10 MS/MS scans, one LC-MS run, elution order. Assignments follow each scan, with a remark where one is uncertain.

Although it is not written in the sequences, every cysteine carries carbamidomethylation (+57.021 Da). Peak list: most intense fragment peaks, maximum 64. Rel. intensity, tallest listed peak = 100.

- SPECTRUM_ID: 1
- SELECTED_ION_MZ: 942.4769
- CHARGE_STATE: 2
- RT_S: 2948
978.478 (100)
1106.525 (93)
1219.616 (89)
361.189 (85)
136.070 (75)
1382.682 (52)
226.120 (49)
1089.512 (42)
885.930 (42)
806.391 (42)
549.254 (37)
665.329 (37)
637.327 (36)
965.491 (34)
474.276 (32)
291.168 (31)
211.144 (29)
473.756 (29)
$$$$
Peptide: LPAGYYIQTAGTVEESGK (high)
Modifications: none | Precursor error: +4.2 ppm | Matched intensity: 69% | Bonds covered: 9 of 17 | Measured neutral mass: 1882.939 Da
Peak labels: 211.144 -> b2; 226.120 -> internal PAG; 291.168 -> y3; 549.254 -> y5; 665.329 -> b6; 806.391 -> y8; 885.930 -> y17²⁺; 978.478 -> y10; 1089.512 -> y11-NH3; 1106.525 -> y11; 1219.616 -> y12; 1382.682 -> y13

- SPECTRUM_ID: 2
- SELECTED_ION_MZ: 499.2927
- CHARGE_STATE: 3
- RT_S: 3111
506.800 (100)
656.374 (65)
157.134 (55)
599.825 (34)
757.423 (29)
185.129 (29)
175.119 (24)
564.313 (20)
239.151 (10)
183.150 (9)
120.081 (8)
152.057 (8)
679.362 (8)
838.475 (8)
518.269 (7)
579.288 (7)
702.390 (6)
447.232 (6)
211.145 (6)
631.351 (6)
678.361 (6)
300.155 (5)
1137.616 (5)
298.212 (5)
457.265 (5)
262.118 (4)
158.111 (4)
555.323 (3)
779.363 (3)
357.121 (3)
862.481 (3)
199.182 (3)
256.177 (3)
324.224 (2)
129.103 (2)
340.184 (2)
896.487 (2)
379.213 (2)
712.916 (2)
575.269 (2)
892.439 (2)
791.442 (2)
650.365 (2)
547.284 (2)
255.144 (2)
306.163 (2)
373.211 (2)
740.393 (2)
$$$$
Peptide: ALLADVRPISGLDR (high)
Modifications: none | Precursor error: +3.0 ppm | Matched intensity: 69% | Bonds covered: 9 of 13 | Measured neutral mass: 1494.856 Da
Peak labels: 157.134 -> a2; 175.119 -> y1; 183.150 -> internal PI-CO; 185.129 -> b2; 211.145 -> internal PI; 256.177 -> internal VR; 298.212 -> b3; 300.155 -> internal LAD; 379.213 -> y7²⁺; 457.265 -> y8²⁺; 506.800 -> y9²⁺; 547.284 -> y5; 564.313 -> y10²⁺; 656.374 -> y12²⁺; 712.916 -> y13²⁺; 740.393 -> y7-NH3; 757.423 -> y7

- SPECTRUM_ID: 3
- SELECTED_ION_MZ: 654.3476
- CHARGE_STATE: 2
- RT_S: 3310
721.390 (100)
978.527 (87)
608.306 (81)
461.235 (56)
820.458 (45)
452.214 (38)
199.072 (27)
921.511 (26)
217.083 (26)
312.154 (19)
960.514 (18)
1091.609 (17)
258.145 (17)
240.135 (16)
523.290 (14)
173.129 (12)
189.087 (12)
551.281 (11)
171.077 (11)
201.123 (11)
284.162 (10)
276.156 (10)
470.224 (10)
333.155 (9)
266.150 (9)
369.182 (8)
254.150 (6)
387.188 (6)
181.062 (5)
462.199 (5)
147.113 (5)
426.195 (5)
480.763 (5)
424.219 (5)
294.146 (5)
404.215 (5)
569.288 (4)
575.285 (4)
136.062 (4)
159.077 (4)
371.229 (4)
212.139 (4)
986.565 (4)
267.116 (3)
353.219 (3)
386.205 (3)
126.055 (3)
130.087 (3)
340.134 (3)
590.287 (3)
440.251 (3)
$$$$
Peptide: ESIGTVIFGQEK (high)
Modifications: none | Precursor error: +2.9 ppm | Matched intensity: 77% | Bonds covered: 10 of 11 | Measured neutral mass: 1306.681 Da
Peak labels: 130.087 -> y1-NH3; 147.113 -> y1; 159.077 -> internal GT; 173.129 -> internal SI-CO; 189.087 -> a2; 199.072 -> b2-H2O; 201.123 -> internal SI; 217.083 -> b2; 258.145 -> y2-H2O; 276.156 -> y2; 312.154 -> b3-H2O; 333.155 -> internal FGQ; 371.229 -> internal IGTV; 386.205 -> y3-H2O; 387.188 -> b4; 404.215 -> y3; 461.235 -> y4; 462.199 -> internal FGQE; 470.224 -> b5-H2O; 480.763 -> y9-H2O²⁺; 608.306 -> y5; 721.390 -> y6; 820.458 -> y7; 921.511 -> y8; 960.514 -> y9-H2O; 978.527 -> y9; 1091.609 -> y10

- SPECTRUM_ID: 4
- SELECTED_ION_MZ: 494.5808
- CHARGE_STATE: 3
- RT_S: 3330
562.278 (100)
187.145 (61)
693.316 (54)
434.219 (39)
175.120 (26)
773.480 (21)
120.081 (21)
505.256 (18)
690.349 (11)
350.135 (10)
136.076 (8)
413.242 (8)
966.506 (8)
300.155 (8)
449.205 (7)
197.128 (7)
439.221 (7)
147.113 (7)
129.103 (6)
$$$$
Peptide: QLVDYAVMGAGMAR (fairly high)
Modifications: none | Precursor error: +2.6 ppm | Matched intensity: 66% | Bonds covered: 6 of 13 | Measured neutral mass: 1480.721 Da
Peak labels: 136.076 -> Imm-Y; 175.120 -> y1; 350.135 -> internal DYA; 434.219 -> y4; 439.221 -> b4-NH3; 449.205 -> internal VDYA; 505.256 -> y5; 562.278 -> y6; 690.349 -> b6; 693.316 -> y7

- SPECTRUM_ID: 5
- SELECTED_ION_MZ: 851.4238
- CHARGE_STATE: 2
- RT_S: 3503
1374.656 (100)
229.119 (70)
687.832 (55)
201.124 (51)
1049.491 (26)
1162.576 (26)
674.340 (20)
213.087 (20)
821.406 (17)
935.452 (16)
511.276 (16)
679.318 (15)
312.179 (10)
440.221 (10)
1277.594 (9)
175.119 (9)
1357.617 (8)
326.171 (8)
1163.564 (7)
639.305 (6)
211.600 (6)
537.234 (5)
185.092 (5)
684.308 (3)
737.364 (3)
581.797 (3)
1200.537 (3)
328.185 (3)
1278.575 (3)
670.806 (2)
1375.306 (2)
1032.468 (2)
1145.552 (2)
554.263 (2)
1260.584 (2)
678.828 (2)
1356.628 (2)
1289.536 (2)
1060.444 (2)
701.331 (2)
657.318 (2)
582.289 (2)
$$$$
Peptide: DLVPDLNNFYAQHR (high)
Modifications: none | Precursor error: +3.5 ppm | Matched intensity: 91% | Bonds covered: 11 of 13 | Measured neutral mass: 1700.833 Da
Peak labels: 175.119 -> y1; 185.092 -> internal PD-CO; 201.124 -> a2; 213.087 -> internal PD; 229.119 -> b2; 312.179 -> y2; 326.171 -> internal PDL; 328.185 -> b3; 511.276 -> y4; 581.797 -> y9²⁺; 639.305 -> y10²⁺; 657.318 -> y5-NH3; 674.340 -> y5; 678.828 -> y11-H2O²⁺; 679.318 -> y11-NH3²⁺; 687.832 -> y11²⁺; 701.331 -> internal PDLNNF; 737.364 -> y12²⁺; 821.406 -> y6; 935.452 -> y7; 1032.468 -> y8-NH3; 1049.491 -> y8; 1145.552 -> y9-NH3; 1162.576 -> y9; 1260.584 -> y10-NH3; 1277.594 -> y10; 1356.628 -> y11-H2O; 1357.617 -> y11-NH3; 1374.656 -> y11

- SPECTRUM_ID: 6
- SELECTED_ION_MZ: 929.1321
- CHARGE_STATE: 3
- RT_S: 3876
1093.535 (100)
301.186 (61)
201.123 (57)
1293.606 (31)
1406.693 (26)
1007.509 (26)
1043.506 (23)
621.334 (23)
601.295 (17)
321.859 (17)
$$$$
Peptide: DLGTNVTAGVSINHLSLNENDIGEFR (low)
Measured neutral mass: 2784.374 Da
Peak labels: 201.123 -> a2; 621.334 -> y5; 1007.509 -> y18²⁺; 1093.535 -> y20²⁺; 1293.606 -> y11; 1406.693 -> y12

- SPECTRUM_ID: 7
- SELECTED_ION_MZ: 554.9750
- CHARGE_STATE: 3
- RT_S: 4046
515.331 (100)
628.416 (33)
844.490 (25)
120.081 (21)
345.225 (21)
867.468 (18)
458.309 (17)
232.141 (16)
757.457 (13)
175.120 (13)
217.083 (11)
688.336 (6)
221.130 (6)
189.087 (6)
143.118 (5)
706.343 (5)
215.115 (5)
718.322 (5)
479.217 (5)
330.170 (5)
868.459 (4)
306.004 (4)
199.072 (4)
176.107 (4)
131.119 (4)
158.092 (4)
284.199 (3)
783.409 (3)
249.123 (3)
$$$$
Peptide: FTTEVAGISELGLIGR (high)
Modifications: none | Precursor error: +2.6 ppm | Matched intensity: 86% | Bonds covered: 11 of 15 | Measured neutral mass: 1661.903 Da
Peak labels: 120.081 -> Imm-F; 158.092 -> y1-NH3; 175.120 -> y1; 189.087 -> internal SE-CO; 199.072 -> internal SE-H2O; 215.115 -> y2-NH3; 217.083 -> internal SE; 221.130 -> a2; 232.141 -> y2; 249.123 -> b2; 284.199 -> internal LGL; 345.225 -> y3; 458.309 -> y4; 479.217 -> b4; 515.331 -> y5; 628.416 -> y6; 688.336 -> b7-H2O; 706.343 -> b7; 757.457 -> y7; 844.490 -> y8

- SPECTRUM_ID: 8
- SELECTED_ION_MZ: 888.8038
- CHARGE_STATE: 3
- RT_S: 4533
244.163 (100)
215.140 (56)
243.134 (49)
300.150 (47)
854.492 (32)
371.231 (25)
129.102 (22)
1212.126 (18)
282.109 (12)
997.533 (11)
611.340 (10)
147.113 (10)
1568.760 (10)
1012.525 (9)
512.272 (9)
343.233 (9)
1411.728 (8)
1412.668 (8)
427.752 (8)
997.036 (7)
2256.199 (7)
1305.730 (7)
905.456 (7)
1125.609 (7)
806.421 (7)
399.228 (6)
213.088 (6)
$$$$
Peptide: LEGVQDTLLHFLNSDQPDSVLVPK (fairly high)
Modifications: none | Precursor error: +3.3 ppm | Matched intensity: 78% | Bonds covered: 8 of 23 | Measured neutral mass: 2663.390 Da
Peak labels: 129.102 -> y1-H2O; 147.113 -> y1; 213.088 -> internal PD; 215.140 -> a2; 243.134 -> b2; 244.163 -> y2; 300.150 -> b3; 343.233 -> y3; 371.231 -> a4; 399.228 -> b4; 427.752 -> y8²⁺; 512.272 -> internal PDSVL; 611.340 -> internal PDSVLV; 854.492 -> y8; 1411.728 -> y13

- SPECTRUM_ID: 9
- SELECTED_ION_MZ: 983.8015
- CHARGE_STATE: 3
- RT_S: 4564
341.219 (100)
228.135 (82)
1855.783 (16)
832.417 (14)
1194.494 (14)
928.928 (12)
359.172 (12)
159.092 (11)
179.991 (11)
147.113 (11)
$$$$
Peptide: INLIPFNPWPGTNYQCSDWEQIEK (low)
Measured neutral mass: 2948.383 Da
Peak labels: 147.113 -> y1; 159.092 -> Imm-W; 228.135 -> b2; 341.219 -> b3; 359.172 -> internal PFN; 832.417 -> y6; 1194.494 -> y9

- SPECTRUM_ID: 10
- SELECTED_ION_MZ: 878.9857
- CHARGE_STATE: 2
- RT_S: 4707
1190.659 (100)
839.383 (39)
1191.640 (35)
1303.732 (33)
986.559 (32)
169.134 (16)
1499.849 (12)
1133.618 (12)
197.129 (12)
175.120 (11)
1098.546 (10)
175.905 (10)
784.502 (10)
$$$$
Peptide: GEAPVLGFSDALLAGLAR (fairly high)
Modifications: none | Precursor error: +2.8 ppm | Matched intensity: 72% | Bonds covered: 7 of 17 | Measured neutral mass: 1755.957 Da
Peak labels: 169.134 -> internal PV-CO; 175.120 -> y1; 197.129 -> internal PV; 784.502 -> y8; 986.559 -> y10; 1133.618 -> y11; 1190.659 -> y12; 1303.732 -> y13; 1499.849 -> y15

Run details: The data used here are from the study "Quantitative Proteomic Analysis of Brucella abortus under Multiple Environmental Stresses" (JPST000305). Sample source (organism): Brucella abortus. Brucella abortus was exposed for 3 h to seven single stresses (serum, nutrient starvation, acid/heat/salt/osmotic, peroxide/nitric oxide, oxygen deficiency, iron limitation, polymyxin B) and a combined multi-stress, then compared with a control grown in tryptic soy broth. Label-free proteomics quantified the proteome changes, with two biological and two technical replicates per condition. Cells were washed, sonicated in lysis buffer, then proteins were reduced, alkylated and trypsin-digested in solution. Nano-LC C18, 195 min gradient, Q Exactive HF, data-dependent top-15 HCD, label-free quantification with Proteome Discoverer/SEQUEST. Recorded for this sample: strain: 104-M; material: cells. Peptides were generated by digestion with trypsin.